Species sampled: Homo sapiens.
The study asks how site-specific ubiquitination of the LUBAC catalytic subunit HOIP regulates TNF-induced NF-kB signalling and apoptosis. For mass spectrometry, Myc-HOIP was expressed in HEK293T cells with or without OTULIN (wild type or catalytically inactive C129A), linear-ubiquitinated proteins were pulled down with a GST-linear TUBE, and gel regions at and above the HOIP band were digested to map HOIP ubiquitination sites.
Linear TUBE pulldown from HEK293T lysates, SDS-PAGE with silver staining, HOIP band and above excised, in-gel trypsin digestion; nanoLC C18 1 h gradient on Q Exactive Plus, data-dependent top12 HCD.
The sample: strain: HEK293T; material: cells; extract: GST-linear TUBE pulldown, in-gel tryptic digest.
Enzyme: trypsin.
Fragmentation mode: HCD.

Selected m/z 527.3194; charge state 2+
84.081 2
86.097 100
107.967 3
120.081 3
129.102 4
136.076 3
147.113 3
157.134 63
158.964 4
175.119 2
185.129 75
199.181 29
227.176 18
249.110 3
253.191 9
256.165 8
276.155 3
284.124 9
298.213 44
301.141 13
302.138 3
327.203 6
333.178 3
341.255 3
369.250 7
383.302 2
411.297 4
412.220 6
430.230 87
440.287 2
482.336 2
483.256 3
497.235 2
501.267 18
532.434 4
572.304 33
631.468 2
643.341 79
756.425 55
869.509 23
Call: AIILAAAPGEK (99%)
Modified residues: none; Formula: C48H84N12O14; Theoretical neutral mass: 1052.6230 Da; Share of listed intensity explained: 92%; Bonds covered: 9 of 10; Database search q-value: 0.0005; Protein match: DNA (cytosine-5)-methyltransferase 1 (DNMT1, P26358); Protein positions: 1313-1323; Protein's organism: Homo sapiens; Measured neutral mass: 1052.624 Da; Stretches of unproven order: A1-I2
Fragment annotation:
84.081 2 immonium K-NH3
86.097 100 immonium L/I
107.967 3 unknown
120.081 3 unknown
129.102 4 y1-H2O
136.076 3 unknown
147.113 3 y1
157.134 63 a2
158.964 4 unknown
175.119 2 unknown
185.129 75 b2
199.181 29 II-CO internal
227.176 18 II internal
249.110 3 unknown
253.191 9 unknown
256.165 8 LAA internal
276.155 3 y2
284.124 9 PGE internal
298.213 44 b3
301.141 13 unknown
302.138 3 unknown
327.203 6 LAAA internal
333.178 3 y3
341.255 3 unknown
369.250 7 ILAA internal
383.302 2 a4
411.297 4 b4
412.220 6 y4-H2O
430.230 87 y4
440.287 2 unknown
482.336 2 b5
483.256 3 y5-H2O
497.235 2 unknown
501.267 18 y5
532.434 4 unknown
572.304 33 y6
631.468 2 unknown
643.341 79 y7
756.425 55 y8
869.509 23 y9